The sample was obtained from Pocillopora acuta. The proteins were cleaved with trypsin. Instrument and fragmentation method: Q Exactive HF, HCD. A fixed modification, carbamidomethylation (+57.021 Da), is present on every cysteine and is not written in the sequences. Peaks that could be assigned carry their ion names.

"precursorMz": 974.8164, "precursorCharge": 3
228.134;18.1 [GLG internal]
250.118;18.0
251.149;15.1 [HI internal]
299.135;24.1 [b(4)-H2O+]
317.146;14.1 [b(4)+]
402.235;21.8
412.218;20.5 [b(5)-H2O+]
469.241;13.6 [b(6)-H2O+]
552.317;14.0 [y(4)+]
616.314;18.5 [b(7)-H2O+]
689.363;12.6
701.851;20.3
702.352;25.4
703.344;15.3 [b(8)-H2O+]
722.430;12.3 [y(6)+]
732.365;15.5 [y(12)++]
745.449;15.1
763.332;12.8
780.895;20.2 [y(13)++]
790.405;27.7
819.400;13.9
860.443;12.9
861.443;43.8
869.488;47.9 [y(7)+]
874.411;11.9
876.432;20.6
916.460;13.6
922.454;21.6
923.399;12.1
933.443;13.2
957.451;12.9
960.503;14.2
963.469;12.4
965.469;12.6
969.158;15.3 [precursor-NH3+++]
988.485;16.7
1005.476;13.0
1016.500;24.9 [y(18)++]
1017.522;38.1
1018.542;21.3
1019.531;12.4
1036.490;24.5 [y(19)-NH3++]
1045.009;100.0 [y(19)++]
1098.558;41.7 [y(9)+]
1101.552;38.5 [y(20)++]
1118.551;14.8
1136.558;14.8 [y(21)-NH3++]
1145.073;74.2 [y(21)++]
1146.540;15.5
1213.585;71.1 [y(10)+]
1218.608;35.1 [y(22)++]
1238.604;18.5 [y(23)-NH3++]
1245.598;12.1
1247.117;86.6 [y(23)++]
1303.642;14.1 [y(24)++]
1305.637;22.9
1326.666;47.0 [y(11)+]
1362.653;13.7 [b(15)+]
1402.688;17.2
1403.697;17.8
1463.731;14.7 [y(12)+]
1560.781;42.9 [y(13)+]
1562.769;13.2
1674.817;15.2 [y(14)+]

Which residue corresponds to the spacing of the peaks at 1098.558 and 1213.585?
The peaks are 115.027 apart, matching aspartate (D) with residue mass 115.027.

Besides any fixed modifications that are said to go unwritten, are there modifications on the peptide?
No reportable modification.

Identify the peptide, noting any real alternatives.
GTTGLGFSIGGGKDNPHIDNDFGIYITR (firm)

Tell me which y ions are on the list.
y4, y6, y7, y9, y10, y11, y12, y13, y14, y18, y19, y20, y21, y22, y23 and y24.

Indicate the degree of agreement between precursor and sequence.
With a calculated m/z of 974.8175, the error comes to -1.2 ppm.

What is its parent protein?
Disks large homolog 1 (pdam_00001336, A0A3M6TL78, Pocillopora damicornis), residues 160 to 187 (not unique: other genes encoding it, 1).

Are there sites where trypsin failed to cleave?
Number missed: 1, directly after K13.